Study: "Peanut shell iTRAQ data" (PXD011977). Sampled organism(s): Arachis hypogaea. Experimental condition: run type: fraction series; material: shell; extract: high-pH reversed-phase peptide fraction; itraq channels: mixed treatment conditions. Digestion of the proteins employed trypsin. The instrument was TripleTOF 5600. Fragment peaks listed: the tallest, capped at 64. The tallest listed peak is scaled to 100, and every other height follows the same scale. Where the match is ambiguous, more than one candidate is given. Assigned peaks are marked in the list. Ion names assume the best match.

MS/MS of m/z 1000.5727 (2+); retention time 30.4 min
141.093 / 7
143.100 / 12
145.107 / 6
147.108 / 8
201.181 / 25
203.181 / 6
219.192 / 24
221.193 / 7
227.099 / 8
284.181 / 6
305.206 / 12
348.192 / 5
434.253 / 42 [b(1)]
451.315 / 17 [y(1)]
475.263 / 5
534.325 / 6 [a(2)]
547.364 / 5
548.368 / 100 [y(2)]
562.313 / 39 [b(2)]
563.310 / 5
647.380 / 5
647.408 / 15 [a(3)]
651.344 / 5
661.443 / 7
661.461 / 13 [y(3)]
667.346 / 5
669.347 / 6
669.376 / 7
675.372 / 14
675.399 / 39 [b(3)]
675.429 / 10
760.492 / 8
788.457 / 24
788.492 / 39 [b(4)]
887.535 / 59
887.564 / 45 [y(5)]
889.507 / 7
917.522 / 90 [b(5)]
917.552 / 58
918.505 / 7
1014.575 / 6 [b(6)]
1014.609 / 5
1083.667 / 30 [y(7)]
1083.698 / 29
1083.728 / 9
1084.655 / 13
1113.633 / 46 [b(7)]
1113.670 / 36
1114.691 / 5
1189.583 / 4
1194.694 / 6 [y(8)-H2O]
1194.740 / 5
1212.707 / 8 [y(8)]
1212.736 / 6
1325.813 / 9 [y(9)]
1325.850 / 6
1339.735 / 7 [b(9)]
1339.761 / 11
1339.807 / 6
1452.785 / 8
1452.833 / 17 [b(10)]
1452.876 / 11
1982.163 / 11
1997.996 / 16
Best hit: [iTRAQ8plex]-EQLLEPVPELPK[iTRAQ8plex]
Estimated confidence: 0.99
Calculated mass: 1999.1815 Da
Measured neutral mass: 1999.131 Da
Residues the ladder does not order: P8-E9